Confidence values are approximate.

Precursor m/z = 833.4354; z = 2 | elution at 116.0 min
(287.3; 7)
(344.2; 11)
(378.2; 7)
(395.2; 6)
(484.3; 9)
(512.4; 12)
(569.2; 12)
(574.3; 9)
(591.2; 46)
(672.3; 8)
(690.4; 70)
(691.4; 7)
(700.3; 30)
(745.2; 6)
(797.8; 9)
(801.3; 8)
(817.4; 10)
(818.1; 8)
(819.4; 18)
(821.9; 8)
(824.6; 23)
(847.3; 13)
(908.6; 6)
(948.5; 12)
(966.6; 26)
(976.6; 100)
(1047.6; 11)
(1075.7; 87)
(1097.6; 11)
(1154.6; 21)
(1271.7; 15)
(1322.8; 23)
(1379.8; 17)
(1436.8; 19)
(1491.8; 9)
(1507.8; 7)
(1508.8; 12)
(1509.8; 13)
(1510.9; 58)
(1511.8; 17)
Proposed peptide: (+229.16)-GGPAGMFEVPVYGR
Match probability: 99%
Chemical formula: C73[13C]4H117N18[15N]O20S
Theoretical neutral mass: 1664.8548 Da
Precursor error: +0.9 ppm
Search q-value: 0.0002
Species: Paratrimastix pyriformis
Peak assignments: b1 287.3, b2 344.2, y3-NH3 378.2, y3 395.2, a4 484.3, b4 512.4, b5 569.2, y5-NH3 574.3, y5 591.2, a6 or y6-H2O 672.3, y6 690.4, y6 isotope 691.4, b6 700.3, y7-H2O 801.3, y7 819.4, p-H2O++ 824.6, b7 847.3, y8-H2O or a8 948.5, y8 966.6, b8 976.6, a9 1047.6, b9 1075.7, y9 1097.6, y10 1154.6, b11 1271.7, y12 1322.8, y13 1379.8, b13 1491.8

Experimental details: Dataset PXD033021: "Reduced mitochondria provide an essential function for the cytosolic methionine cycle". The sample comes from Paratrimastix pyriformis. Sample conditions: material: cells; tmt channels: differential centrifugation subcellular fractions (LOPIT). Peptides were generated by digestion with trypsin. Instrument = Orbitrap Fusion; fragmentation = CID. Expect fragment mass errors of up to 0.5 m/z.